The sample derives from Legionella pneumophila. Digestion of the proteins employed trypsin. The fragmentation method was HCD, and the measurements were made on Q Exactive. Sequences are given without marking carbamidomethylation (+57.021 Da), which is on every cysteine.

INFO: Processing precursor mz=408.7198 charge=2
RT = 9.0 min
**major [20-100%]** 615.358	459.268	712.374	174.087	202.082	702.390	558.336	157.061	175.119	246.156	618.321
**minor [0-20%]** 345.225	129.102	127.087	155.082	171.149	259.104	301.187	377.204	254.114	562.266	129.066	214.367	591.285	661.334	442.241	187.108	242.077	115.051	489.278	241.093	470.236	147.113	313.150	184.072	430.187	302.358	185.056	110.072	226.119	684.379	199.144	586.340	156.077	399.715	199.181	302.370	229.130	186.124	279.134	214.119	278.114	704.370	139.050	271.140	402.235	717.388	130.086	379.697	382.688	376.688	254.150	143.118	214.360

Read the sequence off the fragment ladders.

Converting the precursor at m/z 408.7198 (2+) to neutral mass gives 815.425 Da.

y ladder, read from the C-terminal end, beginning with water plus a proton (19.018):
y1 175.119: +156.101 = R
y2 246.156: +71.037 = A
y3 345.225: +99.069 = V
y4 459.268: +114.043 = N
y5 558.336: +99.068 = V
y6 615.358: +57.022 = G
y7 702.390: +87.032 = S
Beyond the last y ion, up to the whole peptide (MH+): 114.04 = N

Take a proton (1.007) as the start and read the b series from the N-terminus:
b2 202.082: +201.075 = a gap that may be N + S (this step gives no order)
b3 259.104: +57.022 = G

Sequence matched: NSGVNVAR (theoretical mass 815.425 Da).

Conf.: 99%
Ions assigned: 174.087 is a2; 175.119 is y1; 184.072 is b2-H2O; 185.056 is b2-NH3; 186.124 is int VN-CO; 202.082 is b2; 214.119 is int VN; 229.130 is y2-NH3; 241.093 is b3-H2O; 242.077 is b3-NH3; 246.156 is y2; 259.104 is b3; 271.140 is int GVN; 345.225 is y3; 399.715 is p-H2O++; 442.241 is y4-NH3; 459.268 is y4; 558.336 is y5; 615.358 is y6; 684.379 is y7-H2O; 702.390 is y7